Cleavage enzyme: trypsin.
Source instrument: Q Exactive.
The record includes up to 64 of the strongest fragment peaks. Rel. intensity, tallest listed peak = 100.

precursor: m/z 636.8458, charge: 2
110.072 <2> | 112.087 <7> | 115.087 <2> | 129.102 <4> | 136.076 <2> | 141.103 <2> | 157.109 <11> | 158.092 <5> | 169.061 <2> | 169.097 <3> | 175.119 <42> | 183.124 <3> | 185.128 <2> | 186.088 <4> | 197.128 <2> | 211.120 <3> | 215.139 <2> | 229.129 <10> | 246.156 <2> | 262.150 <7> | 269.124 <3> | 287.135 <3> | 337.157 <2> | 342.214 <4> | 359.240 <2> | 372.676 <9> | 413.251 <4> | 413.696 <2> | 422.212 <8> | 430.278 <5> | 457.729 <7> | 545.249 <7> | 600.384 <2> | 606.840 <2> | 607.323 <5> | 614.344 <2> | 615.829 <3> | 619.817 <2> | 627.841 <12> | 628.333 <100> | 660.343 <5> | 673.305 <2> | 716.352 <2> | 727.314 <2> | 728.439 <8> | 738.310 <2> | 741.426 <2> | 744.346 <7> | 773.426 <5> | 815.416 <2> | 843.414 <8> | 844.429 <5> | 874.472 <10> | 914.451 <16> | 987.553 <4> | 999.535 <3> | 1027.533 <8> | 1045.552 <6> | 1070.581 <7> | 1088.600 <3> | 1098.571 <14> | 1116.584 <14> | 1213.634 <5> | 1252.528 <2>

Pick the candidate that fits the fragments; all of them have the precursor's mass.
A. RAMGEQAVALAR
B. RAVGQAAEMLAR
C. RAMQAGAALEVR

Pick A, RAMGEQAVALAR. Matches (b and y ions) = 19 for A, 9 for B and 4 for C.

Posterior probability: 0.99
Identified fragments:
| m/z | ion |
|---|---|
| 112.09 | imm. R-NH3 |
| 157.11 | y1-H2O |
| 158.09 | y1-NH3 |
| 175.12 | y1 |
| 185.13 | int AL |
| 211.12 | b2-NH3 |
| 229.13 | y2-NH3 |
| 246.16 | y2 |
| 337.16 | b6++ |
| 342.21 | y3-NH3 |
| 359.24 | y3 |
| 372.68 | b7++ |
| 413.25 | y4-NH3 |
| 413.70 | b8-NH3++ |
| 422.21 | b8++ |
| 430.28 | y4 |
| 457.73 | b9++ |
| 545.25 | b5 |
| 600.38 | y6 |
| 627.84 | precursor-H2O++ |
| 628.33 | precursor-NH3++ |
| 673.31 | b6 |
| 716.35 | a7 |
| 727.31 | b7-NH3 |
| 728.44 | y7 |
| 744.35 | b7 |
| 815.42 | a8 |
| 843.41 | b8 |
| 914.45 | b9 |
| 999.54 | a10 |
| 1027.53 | b10 |
| 1045.55 | y10 |
| 1070.58 | a11 |
| 1098.57 | b11 |
| 1116.58 | y11 |